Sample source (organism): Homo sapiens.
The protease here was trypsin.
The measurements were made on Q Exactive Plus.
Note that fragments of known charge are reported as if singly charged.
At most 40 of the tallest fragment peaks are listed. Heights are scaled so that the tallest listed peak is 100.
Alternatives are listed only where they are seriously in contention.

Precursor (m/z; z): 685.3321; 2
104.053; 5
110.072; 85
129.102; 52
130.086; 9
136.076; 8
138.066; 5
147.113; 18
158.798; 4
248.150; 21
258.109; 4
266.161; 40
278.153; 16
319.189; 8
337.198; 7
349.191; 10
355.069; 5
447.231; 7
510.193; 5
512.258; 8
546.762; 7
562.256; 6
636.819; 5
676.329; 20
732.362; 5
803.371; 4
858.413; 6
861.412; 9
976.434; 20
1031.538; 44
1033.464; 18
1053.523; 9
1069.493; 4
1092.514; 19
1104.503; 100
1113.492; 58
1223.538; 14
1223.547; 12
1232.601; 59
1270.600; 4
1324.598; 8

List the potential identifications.
HKATEQYYAMK - confident, 99%

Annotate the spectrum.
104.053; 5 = M immonium
110.072; 85 = H immonium
129.102; 52 = y1-18
130.086; 9 = y1-17
136.076; 8 = Y immonium
138.066; 5 = n/a
147.113; 18 = y1
158.798; 4 = n/a
248.150; 21 = b2-18
258.109; 4 = internal EQ
266.161; 40 = b2
278.153; 16 = y2
319.189; 8 = b3-18
337.198; 7 = b3
349.191; 10 = y3
355.069; 5 = n/a
447.231; 7 = n/a
510.193; 5 = n/a
512.258; 8 = y4
546.762; 7 = b9^2+
562.256; 6 = n/a
636.819; 5 = n/a
676.329; 20 = prec-18^2+
732.362; 5 = n/a
803.371; 4 = y6
858.413; 6 = b7
861.412; 9 = n/a
976.434; 20 = n/a
1031.538; 44 = n/a
1033.464; 18 = y8
1053.523; 9 = n/a
1069.493; 4 = n/a
1092.514; 19 = b9
1104.503; 100 = y9
1113.492; 58 = n/a
1223.538; 14 = n/a
1223.547; 12 = b10
1232.601; 59 = y10
1270.600; 4 = n/a
1324.598; 8 = n/a

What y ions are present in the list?
y1, y2, y3, y4, y6, y8, y9 and y10.

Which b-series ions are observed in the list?
b2, b3, b7, b9 and b10.

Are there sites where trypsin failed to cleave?
The number of missed sites is 1: after K2.

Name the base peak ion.
The peak at m/z 1104.503 is the ion y9, which here means the last 9 residues (ATEQYYAMK), charge 1+.